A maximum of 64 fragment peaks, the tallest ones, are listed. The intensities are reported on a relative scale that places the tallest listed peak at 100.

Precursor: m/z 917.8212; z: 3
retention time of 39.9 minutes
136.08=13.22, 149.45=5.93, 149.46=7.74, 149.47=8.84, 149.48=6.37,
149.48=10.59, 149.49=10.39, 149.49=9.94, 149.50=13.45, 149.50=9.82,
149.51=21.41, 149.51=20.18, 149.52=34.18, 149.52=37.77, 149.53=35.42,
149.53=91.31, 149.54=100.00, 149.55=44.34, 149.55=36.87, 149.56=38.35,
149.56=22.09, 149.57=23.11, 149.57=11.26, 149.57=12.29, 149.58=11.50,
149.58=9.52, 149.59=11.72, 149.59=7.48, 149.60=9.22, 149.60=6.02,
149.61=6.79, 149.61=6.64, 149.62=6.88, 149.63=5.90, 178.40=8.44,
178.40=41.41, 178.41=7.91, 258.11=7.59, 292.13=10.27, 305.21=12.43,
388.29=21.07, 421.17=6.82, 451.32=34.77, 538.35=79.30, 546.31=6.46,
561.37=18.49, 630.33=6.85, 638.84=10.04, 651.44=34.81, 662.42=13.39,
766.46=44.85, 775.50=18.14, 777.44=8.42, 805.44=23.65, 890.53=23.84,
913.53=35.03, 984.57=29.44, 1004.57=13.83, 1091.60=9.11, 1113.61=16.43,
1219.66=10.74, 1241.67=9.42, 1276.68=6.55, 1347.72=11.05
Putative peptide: K[TMTpro]QTIDNSQGAYQEAFDISK[TMTpro] [firm, 99%]
Error: +1.7 ppm
Share of listed intensity explained: 37%
Bonds covered: 17 of 18
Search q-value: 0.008
Precursor neutral mass: 2750.442 Da
Residues the ladder does not order: K1-Q2
Interpreted peaks: {"451.32": "y1", "538.35": "y2", "651.44": "y3", "766.46": "y4", "913.53": "y5", "984.57": "y6", "1113.61": "y7", "1241.67": "y8", "561.37": "b2", "662.42": "b3", "775.50": "b4", "890.53": "b5", "1004.57": "b6", "1091.60": "b7", "546.31": "b7 2+", "1219.66": "b8", "1276.68": "b9", "638.84": "b9 2+", "1347.72": "b10", "630.33": "b9-NH3 2+", "292.13": "int(GAY)", "421.17": "int(YQE)", "136.08": "immonium Y", "305.21": "cleaved tag"}

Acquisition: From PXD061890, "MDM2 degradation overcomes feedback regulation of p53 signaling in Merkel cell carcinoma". Sample organism: Homo sapiens. Proteolysis: trypsin. Peptides were fragmented with HCD and the spectra were recorded on Orbitrap Fusion Lumos.